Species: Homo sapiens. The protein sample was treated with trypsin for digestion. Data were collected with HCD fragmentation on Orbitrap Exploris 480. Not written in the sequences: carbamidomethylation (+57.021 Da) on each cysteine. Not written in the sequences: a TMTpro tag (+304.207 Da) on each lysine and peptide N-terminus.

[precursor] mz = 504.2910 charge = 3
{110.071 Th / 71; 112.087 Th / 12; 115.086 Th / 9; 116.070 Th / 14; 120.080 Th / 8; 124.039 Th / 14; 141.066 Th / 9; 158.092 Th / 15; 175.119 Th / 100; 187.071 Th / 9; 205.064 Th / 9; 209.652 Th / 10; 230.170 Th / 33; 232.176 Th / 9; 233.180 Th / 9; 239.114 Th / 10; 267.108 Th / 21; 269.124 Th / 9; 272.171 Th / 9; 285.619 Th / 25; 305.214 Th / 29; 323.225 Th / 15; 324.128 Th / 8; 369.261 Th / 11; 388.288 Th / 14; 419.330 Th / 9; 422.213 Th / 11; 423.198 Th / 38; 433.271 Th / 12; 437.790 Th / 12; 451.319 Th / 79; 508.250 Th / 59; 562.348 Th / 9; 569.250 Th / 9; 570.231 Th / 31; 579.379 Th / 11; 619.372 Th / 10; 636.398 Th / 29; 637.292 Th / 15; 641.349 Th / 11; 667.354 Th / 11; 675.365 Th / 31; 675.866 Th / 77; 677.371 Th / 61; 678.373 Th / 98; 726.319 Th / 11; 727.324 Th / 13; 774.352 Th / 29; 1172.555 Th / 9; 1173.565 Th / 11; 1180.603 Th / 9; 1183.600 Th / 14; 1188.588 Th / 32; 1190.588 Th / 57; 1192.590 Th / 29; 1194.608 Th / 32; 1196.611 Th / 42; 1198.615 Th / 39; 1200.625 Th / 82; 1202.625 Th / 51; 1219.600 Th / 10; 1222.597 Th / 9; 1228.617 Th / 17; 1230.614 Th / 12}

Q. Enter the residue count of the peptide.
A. The peptide has 7 residues.

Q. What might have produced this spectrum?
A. KHEGFER (95%)

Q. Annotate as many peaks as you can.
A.
110.071,imm. H
112.087,imm. R-NH3
120.080,imm. F
158.092,y1-NH3
175.119,y1
305.214,whole tag
369.261,b1^2
437.790,b2^2
508.250,y4
637.292,y5
774.352,y6